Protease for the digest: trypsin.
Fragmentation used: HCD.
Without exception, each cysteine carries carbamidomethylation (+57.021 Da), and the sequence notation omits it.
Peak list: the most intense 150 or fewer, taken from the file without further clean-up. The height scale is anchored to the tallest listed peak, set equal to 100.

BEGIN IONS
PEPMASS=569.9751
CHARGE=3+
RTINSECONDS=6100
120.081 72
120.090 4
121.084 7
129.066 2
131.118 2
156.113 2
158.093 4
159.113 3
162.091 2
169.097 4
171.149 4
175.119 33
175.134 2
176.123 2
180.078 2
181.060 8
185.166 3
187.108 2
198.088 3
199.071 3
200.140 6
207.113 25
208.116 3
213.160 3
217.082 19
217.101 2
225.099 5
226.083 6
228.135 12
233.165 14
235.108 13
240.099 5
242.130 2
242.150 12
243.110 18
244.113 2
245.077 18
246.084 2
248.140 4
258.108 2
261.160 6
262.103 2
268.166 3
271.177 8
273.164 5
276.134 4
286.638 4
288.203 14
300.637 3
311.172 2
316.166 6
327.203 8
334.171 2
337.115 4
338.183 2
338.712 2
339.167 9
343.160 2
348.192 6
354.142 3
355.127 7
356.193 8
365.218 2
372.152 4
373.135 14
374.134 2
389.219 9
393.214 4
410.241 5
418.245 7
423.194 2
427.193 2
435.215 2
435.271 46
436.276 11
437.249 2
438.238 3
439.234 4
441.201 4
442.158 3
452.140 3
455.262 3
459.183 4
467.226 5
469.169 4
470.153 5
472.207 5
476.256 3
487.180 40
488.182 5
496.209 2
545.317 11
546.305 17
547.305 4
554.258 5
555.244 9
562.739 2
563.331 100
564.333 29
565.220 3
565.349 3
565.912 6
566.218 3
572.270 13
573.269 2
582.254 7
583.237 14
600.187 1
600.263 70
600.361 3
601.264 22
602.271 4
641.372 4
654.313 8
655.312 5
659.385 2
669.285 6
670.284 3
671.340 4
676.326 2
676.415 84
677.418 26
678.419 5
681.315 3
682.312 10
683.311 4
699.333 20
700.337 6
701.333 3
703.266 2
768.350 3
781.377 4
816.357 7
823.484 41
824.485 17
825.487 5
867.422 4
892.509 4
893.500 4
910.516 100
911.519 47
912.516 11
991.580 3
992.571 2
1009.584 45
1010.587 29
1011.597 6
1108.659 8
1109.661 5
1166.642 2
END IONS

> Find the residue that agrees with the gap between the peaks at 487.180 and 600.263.
They sit 113.083 apart, and that matches leucine or isoleucine (L/I) (residue mass 113.084).

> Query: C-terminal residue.
R = arginine.

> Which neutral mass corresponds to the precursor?
From (m/z − 1.00728) × 3 we get 1706.903 Da.

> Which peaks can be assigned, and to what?
120.081 [F immonium], 121.084 [F immonium isotope], 158.093 [y1-NH3], 159.113 [int VS-CO], 169.097 [int VS-H2O], 175.119 [y1], 176.123 [y1 isotope], 185.166 [int LV-CO], 187.108 [int VS], 200.140 [int NL-CO], 207.113 [int SF-CO], 208.116 [int SF-CO isotope], 213.160 [int LV], 217.082 [a2], 228.135 [int NL], 233.165 [int FL-CO], 235.108 [int SF], 240.099 [int EQ-H2O], 242.150 [int LQ], 243.110 [int QN], 244.113 [int QN isotope], 245.077 [b2], 248.140 [int QF-CO], 258.108 [int EQ], 261.160 [int FL], 271.177 [y2-NH3], 276.134 [int QF], 288.203 [y2], 327.203 [int NLV], 338.712 [y5²⁺], 348.192 [int SFL], 354.142 [int EQN-H2O], 355.127 [b3-H2O], 356.193 [int QNL], 372.152 [int EQN], 373.135 [b3], 389.219 [int FLQ], 418.245 [y3-NH3], 435.271 [y3], 436.276 [y3 isotope], 455.262 [int QNLV], 459.183 [a4], 469.169 [b4-H2O], 470.153 [b4-NH3], 487.180 [b4], 488.182 [b4 isotope], 545.317 [y4-H2O], 546.305 [y4-NH3], 547.305 [y4-NH3 isotope], 563.331 [y4], 564.333 [y4 isotope], 572.270 [a5], 573.269 [a5 isotope], 582.254 [b5-H2O], 583.237 [b5-NH3], 600.263 [b5], 601.264 [b5 isotope], 602.271 [b5 2nd isotope], 659.385 [y5-NH3], 671.340 [a6], 676.415 [y5], 677.418 [y5 isotope], 678.419 [y5 2nd isotope], 681.315 [b6-H2O], 682.312 [b6-NH3], 683.311 [b6-NH3 isotope], 699.333 [b6], 700.337 [b6 isotope], 781.377 [b7-NH3], 823.484 [y6], 824.485 [y6 isotope], 825.487 [y6 2nd isotope], 867.422 [b8-H2O], 892.509 [y7-H2O], 910.516 [y7], 911.519 [y7 isotope], 912.516 [y7 2nd isotope], 991.580 [y8-H2O], 1009.584 [y8], 1010.587 [y8 isotope], 1011.597 [y8 2nd isotope], 1108.659 [y9], 1109.661 [y9 isotope]

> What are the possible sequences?
#1 DEQNLVVSFLQFIR: secure

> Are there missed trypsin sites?
No.